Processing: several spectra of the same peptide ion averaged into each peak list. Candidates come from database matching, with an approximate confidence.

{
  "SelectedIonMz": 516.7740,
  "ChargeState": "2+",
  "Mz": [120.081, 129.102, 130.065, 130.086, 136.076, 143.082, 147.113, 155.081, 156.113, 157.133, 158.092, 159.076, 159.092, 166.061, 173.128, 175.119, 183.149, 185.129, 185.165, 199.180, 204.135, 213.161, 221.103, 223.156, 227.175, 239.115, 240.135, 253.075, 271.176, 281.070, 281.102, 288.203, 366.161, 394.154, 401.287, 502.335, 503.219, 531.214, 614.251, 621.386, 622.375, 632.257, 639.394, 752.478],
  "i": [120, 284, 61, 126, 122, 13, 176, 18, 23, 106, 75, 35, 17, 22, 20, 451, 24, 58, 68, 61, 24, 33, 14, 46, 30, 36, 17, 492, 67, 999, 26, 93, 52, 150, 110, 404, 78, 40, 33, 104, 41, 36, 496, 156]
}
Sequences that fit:
  C[+39.9949]HLHTILR [99%]
Modified residues: cyclised carbamidomethylation on C1 | Calculated mass: 1031.5335 Da | Intensity explained: 73% | Bonds covered: 6 of 7 | Species: Escherichia coli | Residues the ladder does not order: C1-H2
Annotation:
- 175.119: y1
- 288.203: y2
- 401.287: y3
- 502.335: y4
- 639.394: y5
- 752.478: y6
- 281.070: b2
- 394.154: b3
- 531.214: b4
- 632.257: b5
- 158.092: y1-NH3
- 271.176: y2-NH3
- 621.386: y5-H2O
- 614.251: b5-H2O
- 253.075: a2
- 366.161: a3
- 503.219: a4
- 199.180: internal IL-CO
- 221.103: internal HT-H2O
- 227.175: internal IL
- 239.115: internal HT

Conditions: The specimen is from Escherichia coli. Fragmentation: HCD.